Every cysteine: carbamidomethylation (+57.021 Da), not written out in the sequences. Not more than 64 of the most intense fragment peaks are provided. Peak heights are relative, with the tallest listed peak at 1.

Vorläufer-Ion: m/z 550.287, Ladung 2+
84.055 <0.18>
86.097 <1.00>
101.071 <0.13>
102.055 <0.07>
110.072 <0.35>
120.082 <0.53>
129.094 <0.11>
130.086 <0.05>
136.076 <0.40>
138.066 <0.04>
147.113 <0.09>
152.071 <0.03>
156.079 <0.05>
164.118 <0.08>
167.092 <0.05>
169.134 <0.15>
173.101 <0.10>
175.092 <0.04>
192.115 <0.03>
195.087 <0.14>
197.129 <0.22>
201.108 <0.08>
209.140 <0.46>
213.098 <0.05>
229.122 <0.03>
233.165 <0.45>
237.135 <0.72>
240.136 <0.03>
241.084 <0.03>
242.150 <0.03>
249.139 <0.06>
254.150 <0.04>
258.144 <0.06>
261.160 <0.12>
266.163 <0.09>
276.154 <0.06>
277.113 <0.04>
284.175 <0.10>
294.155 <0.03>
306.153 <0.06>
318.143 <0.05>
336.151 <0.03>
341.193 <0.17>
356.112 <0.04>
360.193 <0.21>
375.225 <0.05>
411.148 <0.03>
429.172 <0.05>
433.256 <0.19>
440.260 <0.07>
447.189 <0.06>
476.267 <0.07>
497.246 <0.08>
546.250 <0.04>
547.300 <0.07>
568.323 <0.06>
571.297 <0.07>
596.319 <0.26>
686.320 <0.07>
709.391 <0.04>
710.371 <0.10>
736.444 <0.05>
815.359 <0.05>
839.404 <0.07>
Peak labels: 86.097 (Imm-L/I) | 102.055 (Imm-E) | 120.082 (Imm-F) | 130.086 (y1-NH3) | 136.076 (Imm-Y) | 147.113 (y1) | 233.165 (a2) | 258.144 (y2-H2O) | 261.160 (b2) | 276.154 (y2) | 318.143 (int YAT-H2O) | 336.151 (int YAT) | 375.225 (y3) | 476.267 (y4) | 547.300 (y5) | 710.371 (y6) | 839.404 (y7)
Candidates, best first: {"LFEYATVEK": "confident"}
Elemental formula: C52H78N10O16 | Share of listed intensity explained: 39% | Observed mass: 1098.559 Da
Likely also present: HVPVYIQEDMVGHK/3 at m/z 551.28, with 237.135 (b2) | 341.193 (y3) | 433.256 (b4) | 440.260 (y4) | 571.297 (y5) | 596.319 (b5)

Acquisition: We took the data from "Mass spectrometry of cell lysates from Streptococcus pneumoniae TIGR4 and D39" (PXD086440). Species in the dataset: Streptococcus pneumoniae TIGR4 and Streptococcus pneumoniae D39. Sample conditions: strain: D39; genotype: wild type; material: cell lysate; extract: size-exclusion fractions 4-5, >10 kDa, SDS-PAGE band. Protein digestion was performed with trypsin. Data acquired on Q Exactive HF.